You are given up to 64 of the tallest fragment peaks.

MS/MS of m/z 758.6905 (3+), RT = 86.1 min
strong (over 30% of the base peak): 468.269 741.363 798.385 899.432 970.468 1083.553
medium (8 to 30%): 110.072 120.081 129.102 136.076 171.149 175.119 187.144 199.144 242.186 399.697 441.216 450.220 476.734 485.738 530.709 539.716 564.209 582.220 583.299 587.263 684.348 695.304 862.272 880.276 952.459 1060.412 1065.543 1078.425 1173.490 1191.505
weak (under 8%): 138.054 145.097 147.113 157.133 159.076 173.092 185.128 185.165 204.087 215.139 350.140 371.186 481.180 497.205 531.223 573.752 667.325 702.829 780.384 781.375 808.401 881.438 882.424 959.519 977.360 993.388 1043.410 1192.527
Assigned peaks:
mz,ion
175.119,y1
468.269,y4
583.299,y5
684.348,y6
741.363,y7
371.186,y7++
798.385,y8
399.697,y8++
899.432,y9
450.220,y9++
970.468,y10
485.738,y10++
1083.553,y11
199.144,b2
350.140,b3
497.205,b4
1078.425,b9
539.716,b9++
1191.505,b10
441.216,y9-H2O++
952.459,y10-H2O
476.734,y10-H2O++
1065.543,y11-H2O
1060.412,b9-H2O
530.709,b9-H2O++
1173.490,b10-H2O
171.149,a2
145.097,internal AT-CO
157.133,internal LA-CO
159.076,internal TG
173.092,internal AT
185.128,internal LA
187.144,internal TL-CO
215.139,internal TL
481.180,internal NHDN
110.072,imm. H
120.081,imm. F
ID: VVC(+47.98)FNHDNTLLATGGTDGHVR 90%
Molecular formula: C94H148N30O34S
Error: +0.1 ppm
Intensity explained: 79%
Bonds covered: 13 of 20
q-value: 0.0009
From protein: Guanine nucleotide-exchange factor SEC12 (Preb, Q9WUQ2)
Neutral mass: 2273.050 Da

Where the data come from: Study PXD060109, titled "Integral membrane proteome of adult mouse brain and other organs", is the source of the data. Sample from Mus musculus. The sample: genotype: wild type; material: kidney; extract: integral membrane fraction (carbonate-extracted); time: adult. Proteolysis: trypsin.